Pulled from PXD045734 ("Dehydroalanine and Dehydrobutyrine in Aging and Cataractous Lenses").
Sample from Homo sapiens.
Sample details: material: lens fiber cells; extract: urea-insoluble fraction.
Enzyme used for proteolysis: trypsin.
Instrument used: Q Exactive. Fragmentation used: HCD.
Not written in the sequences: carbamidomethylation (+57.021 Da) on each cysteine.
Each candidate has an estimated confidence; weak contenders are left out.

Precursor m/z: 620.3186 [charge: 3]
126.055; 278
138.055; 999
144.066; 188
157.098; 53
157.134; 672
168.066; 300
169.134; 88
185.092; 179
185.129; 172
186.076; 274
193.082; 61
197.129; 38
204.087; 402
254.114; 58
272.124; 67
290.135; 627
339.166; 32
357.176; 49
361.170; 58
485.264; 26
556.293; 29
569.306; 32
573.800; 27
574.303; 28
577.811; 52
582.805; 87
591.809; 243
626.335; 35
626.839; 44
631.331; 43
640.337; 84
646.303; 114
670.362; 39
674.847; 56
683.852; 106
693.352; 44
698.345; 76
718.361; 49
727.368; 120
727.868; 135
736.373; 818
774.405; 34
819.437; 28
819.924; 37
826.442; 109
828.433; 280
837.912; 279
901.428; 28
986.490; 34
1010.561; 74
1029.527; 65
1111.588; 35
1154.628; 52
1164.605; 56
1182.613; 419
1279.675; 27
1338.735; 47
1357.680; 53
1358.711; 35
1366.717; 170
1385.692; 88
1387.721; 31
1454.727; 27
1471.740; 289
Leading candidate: AIPVSREEKPTSAPSS, carrying O-linked sugar of composition HexNAc1 (+203.079 Da) at an undetermined site, probable, 90%
Neutral mass: 1857.934 Da
Explained peaks:
| m/z | ion |
|---|---|
| 193.082 | y2 |
| 290.135 | y3 |
| 361.170 | y4 |
| 646.303 | y7 |
| 774.405 | y8 |
| 1471.740 | y14 |
| 736.373 | y14^2 |
| 185.129 | b2 |
| 1010.561 | b9 |
| 1366.717 | b13 |
| 272.124 | y3-H2O |
| 1454.727 | y14-NH3 |
| 727.368 | y14-H2O^2 |
| 727.868 | y14-NH3^2 |
| 157.134 | a2 |
| 1338.735 | a13 |
| 138.055 | HexNAc fragment oxonium |
| 144.066 | HexNAc fragment oxonium |
| 168.066 | HexNAc-2H2O oxonium |
| 186.076 | HexNAc-H2O oxonium |
| 204.087 | HexNAc oxonium |
| 828.433 | Y0^2 |
| 157.098 | int PS-CO |
| 169.134 | int PV-CO |
| 185.092 | int PS |
| 197.129 | int PV |
| 357.176 | int PTSA |
| 569.306 | int PVSRE |
| 698.345 | int PVSREE |